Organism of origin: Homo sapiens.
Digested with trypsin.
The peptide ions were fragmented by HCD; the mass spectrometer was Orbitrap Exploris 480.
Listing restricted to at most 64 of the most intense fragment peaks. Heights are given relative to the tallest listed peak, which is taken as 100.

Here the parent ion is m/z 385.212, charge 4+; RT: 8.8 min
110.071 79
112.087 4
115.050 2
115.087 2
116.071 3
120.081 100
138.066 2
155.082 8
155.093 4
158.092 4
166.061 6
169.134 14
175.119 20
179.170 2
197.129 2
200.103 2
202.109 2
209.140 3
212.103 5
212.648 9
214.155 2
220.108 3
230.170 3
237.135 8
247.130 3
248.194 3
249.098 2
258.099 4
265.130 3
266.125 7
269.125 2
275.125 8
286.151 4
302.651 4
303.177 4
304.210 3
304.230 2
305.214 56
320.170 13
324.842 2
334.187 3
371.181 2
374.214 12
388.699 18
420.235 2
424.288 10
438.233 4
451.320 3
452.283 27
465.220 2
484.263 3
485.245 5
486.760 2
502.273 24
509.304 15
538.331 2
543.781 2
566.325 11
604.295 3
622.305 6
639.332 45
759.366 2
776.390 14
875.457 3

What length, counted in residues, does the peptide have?
11 residues.

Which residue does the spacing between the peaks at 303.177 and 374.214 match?
Observed 71.037, residue mass 71.037, matched to alanine (A).

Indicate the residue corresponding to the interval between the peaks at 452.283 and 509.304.
The step is 57.021; glycine (G) has residue mass 57.021 and matches it.

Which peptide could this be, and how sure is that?
(+304.21)-FGGPVHHQAQR
Confidence in the match: confident

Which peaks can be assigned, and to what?
y1 (175.119), y2 (303.177), y3 (374.214), y4 (502.273), y5 (639.332), y5 2+ (320.170), y6 (776.390), y6 2+ (388.699), y7 (875.457), y7 2+ (438.233), y8 2+ (486.760), y8 3+ (324.842), y10 2+ (543.781), b1 (452.283), b2 (509.304), b3 (566.325), y1-NH3 (158.092), y2-NH3 (286.151), y4-H2O (484.263), y4-NH3 (485.245), y5-NH3 (622.305), y6-NH3 (759.366), a1 (424.288), a3 (538.331), int(GG) (115.050), int(GP) (155.082), int(PV-CO) (169.134), int(PV) (197.129), int(QA) (200.103), int(VH-CO) (209.140), int(GGP) (212.103), int(VH) (237.135), int(HH-CO) (247.130), int(HQ) (266.125), int(HH) (275.125), int(PVH) (334.187), int(HQAQ) (465.220), H immonium (110.071), R-NH3 immonium (112.087), F immonium (120.081), cleaved tag (305.214)

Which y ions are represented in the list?
y1, y2, y3, y4, y5, y6, y7, y8 and y10.

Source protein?
ELAV-like protein 1 (ELAVL1, Q15717), residues 207 to 217.